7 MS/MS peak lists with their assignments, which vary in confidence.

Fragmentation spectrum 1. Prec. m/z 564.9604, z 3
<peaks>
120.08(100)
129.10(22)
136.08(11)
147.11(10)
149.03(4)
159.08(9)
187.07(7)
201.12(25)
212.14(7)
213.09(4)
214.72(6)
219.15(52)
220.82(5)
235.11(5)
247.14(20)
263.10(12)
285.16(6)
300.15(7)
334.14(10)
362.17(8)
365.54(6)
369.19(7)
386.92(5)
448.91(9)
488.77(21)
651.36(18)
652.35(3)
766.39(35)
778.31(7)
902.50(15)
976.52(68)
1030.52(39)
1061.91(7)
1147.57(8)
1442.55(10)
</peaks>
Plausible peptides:
1) VFDALGNPIDGH(+57.02)GPVK | less likely
Assigned peaks: {"immonium F": 120.08, "y1-H2O": 129.10, "y1": 147.11, "internal DA-CO": 159.08, "internal DA": 187.07, "a2": 219.15, "internal FD-CO": 235.11, "b2": 247.14, "internal FD": 263.10, "internal LGN": 285.16, "internal DAL": 300.15, "internal FDA": 334.14, "b3": 362.17, "y9++": 488.77, "y6": 651.36, "y7": 766.39, "y9": 976.52, "y11": 1147.57}

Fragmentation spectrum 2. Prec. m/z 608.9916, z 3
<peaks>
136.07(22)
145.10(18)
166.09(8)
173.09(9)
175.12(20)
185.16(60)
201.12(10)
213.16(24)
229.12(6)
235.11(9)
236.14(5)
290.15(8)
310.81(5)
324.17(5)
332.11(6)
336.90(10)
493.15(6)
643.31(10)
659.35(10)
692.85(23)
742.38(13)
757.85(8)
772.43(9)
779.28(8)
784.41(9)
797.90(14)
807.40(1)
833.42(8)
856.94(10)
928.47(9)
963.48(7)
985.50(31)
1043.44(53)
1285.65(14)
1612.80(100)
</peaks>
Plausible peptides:
1) IVEVVYHPSNNE(+57.02)LVR | less likely
2) IVEVVYH(+57.02)PSNNELVR | less likely
Assigned peaks, assuming the first: {"immonium Y": 136.07, "y1": 175.12, "a2": 185.16, "internal VE-CO": 201.12, "b2": 213.16, "internal VE": 229.12, "y10++": 643.31, "y11++": 692.85, "y12++": 742.38, "y13-H2O++": 797.90, "y8": 985.50, "y13": 1612.80}

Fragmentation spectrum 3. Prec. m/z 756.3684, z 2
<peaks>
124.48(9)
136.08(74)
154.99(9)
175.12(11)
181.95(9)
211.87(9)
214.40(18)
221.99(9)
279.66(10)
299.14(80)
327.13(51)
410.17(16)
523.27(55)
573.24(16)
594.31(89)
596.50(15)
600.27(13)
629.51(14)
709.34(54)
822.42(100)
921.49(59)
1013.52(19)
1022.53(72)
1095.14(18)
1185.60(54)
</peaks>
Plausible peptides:
1) YYYTVIDAPGH(+57.02)R | more likely than not
Assigned peaks: {"immonium Y": 136.08, "y1": 175.12, "a2": 299.14, "b2": 327.13, "y4": 523.27, "b4-H2O": 573.24, "y5": 594.31, "y6": 709.34, "y7": 822.42, "y8": 921.49, "y9": 1022.53, "y10": 1185.60}

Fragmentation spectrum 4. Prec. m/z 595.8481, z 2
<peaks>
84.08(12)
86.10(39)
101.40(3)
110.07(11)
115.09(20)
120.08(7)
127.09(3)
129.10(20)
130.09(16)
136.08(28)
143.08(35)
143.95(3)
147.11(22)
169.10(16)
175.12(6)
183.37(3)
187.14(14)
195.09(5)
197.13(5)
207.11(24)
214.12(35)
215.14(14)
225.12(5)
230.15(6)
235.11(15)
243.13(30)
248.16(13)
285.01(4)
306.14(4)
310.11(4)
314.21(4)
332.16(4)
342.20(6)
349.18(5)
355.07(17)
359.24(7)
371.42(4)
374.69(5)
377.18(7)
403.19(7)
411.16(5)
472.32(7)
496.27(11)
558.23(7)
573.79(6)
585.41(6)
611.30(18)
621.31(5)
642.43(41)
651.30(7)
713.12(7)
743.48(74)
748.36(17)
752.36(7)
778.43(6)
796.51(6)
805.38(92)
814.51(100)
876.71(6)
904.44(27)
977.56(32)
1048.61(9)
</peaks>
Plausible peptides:
1) AAAYATGLLLAR | almost certain
Share of listed intensity explained: 50%
Assigned peaks: {"immonium L/I": 86.10, "a2": 115.09, "immonium Y": 136.08, "b2": 143.08, "y1": 175.12, "internal AY-CO": 207.11, "b3": 214.12, "internal AY": 235.11, "internal AAY": 306.14, "y3": 359.24, "b4": 377.18, "y4": 472.32, "y5": 585.41, "y6": 642.43, "y7": 743.48, "y8-H2O": 796.51, "y8": 814.51, "y9": 977.56, "y10": 1048.61}

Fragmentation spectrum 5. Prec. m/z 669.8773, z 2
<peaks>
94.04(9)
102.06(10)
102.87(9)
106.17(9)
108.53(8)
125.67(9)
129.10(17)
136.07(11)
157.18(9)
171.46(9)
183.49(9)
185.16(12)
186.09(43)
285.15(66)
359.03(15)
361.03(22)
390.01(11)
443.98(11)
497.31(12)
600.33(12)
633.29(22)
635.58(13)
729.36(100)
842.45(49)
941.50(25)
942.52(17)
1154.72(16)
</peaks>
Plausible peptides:
1) GQVIVIGATNRPN | highly likely
Share of listed intensity explained: 53%
Assigned peaks: {"b2": 186.09, "b3": 285.15, "b5": 497.31, "y7": 729.36, "y8": 842.45, "y9": 941.50}

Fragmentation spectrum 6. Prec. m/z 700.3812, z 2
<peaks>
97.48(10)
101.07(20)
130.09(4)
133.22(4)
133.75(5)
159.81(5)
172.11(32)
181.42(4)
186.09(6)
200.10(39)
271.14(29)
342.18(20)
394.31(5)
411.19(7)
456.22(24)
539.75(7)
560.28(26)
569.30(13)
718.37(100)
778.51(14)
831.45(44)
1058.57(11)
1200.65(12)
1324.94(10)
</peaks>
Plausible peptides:
1) (+57.02)-AAAANIIPSSTGAAK | about even
Assigned peaks: {"a1": 101.07, "y1-NH3": 130.09, "a2": 172.11, "internal AN": 186.09, "b2": 200.10, "b3": 271.14, "b4": 342.18, "b5": 456.22, "b6": 569.30, "y8": 718.37, "y9": 831.45, "y11": 1058.57, "y13": 1200.65}

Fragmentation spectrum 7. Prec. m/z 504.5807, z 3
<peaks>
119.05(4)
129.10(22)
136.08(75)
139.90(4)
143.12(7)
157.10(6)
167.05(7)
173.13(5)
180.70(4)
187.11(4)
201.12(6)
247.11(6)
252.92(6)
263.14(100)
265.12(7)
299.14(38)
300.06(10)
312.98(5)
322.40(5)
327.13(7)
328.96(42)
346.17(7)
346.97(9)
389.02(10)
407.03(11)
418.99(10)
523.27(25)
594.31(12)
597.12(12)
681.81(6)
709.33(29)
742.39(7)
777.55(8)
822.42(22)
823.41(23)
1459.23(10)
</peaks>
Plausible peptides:
1) YYYTVIDAPGH(+57.02)R | less likely
Assigned peaks: {"immonium Y": 136.08, "a2": 299.14, "b2": 327.13, "y4": 523.27, "y5": 594.31, "y6": 709.33, "y7": 822.42}

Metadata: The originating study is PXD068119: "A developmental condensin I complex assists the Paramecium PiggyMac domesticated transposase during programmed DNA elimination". Taxon: Paramecium tetraurelia. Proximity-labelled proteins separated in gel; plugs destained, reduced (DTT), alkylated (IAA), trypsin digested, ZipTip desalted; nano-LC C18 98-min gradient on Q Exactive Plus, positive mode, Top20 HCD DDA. Proteins were digested with trypsin.